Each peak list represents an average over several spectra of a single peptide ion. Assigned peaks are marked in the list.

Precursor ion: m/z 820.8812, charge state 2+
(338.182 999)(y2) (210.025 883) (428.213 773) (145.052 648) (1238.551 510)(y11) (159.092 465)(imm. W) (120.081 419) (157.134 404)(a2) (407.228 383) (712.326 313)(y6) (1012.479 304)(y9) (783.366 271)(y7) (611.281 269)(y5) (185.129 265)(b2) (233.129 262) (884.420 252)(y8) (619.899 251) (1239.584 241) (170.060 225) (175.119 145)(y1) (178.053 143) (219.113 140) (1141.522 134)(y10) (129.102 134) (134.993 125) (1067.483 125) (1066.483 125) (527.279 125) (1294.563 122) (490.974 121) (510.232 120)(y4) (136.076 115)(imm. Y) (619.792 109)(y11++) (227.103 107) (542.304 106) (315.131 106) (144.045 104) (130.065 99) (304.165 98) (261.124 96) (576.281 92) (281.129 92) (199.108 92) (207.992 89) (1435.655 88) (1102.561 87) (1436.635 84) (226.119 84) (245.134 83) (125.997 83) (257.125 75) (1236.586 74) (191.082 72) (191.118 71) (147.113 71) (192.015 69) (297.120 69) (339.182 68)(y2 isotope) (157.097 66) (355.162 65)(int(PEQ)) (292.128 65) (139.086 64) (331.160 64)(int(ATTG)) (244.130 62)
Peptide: ALW[Dioxidation]PEQTATTGDYR
Chance of being right: 99%
Modifications: dioxidation on W3
Explained intensity: 39%
Protein: 5-hydroxyisourate hydrolase (hiuH, P76341)
Residues: 73-86
Taxon: Escherichia coli

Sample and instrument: The sample is from Escherichia coli. The fragmentation method was HCD.